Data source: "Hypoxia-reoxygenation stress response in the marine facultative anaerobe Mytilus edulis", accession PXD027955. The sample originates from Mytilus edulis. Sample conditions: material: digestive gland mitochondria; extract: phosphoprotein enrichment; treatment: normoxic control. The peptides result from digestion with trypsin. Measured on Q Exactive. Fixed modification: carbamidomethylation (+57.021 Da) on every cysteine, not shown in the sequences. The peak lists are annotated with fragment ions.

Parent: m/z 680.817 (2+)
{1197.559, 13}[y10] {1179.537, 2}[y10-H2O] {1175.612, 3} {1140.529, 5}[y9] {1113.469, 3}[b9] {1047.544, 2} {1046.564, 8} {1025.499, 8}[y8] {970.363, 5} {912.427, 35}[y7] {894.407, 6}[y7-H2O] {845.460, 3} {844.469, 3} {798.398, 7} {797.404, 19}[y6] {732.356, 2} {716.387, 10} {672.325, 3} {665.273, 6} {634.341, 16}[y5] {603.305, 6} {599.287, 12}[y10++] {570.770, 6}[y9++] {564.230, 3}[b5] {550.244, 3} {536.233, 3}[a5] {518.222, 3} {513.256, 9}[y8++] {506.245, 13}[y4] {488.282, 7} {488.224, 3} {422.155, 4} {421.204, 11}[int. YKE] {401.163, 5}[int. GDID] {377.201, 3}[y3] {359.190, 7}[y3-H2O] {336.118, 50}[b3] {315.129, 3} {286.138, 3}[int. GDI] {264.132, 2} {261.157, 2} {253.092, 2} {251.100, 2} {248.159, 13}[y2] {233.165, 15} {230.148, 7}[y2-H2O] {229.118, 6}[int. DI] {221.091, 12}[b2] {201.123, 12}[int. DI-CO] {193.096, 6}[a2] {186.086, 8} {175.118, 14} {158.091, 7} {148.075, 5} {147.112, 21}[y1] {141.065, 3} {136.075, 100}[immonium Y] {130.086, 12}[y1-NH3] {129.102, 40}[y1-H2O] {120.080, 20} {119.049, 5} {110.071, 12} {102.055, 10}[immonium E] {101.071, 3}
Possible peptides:
- YGDIDYKEETK	high
Modifications: none; Bonds covered: 10 of 10; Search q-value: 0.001; Protein: Neurotransmitter-gated ion-channel ligand-binding domain-containing protein (MEDL_24482, A0A8S3RPW3); Residues: 14-24; Specificity: one end was not made by the enzyme; Order taken from the database: none